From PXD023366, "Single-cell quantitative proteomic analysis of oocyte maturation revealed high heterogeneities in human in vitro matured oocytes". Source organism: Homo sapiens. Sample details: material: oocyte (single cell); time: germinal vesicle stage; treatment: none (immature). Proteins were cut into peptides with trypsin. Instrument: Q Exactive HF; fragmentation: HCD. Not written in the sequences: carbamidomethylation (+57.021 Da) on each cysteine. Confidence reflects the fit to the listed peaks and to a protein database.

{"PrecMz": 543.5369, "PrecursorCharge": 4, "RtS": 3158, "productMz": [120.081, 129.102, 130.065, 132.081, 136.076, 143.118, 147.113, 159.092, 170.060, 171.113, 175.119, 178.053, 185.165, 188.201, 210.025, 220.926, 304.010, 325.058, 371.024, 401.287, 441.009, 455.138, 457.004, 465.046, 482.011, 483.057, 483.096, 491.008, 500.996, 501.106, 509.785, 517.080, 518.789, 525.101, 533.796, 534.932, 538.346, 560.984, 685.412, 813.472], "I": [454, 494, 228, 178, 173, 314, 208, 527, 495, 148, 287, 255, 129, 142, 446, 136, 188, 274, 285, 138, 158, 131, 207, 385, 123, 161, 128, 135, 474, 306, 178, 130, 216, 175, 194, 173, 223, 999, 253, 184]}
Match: WGEELGKAESASLQFHILR - very likely
Chemical formula: C98H151N27O29; Share of listed intensity explained: 20%; Cleavages seen: 5 of 18; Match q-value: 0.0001; Organism: Homo sapiens; Neutral mass: 2170.118 Da; Order not shown by the fragments: W1-L13
Ions assigned: 120.081: immonium F, 159.092: immonium W, 175.119: y_1, 401.287: y_3, 538.346: y_4, 685.412: y_5, 813.472: y_6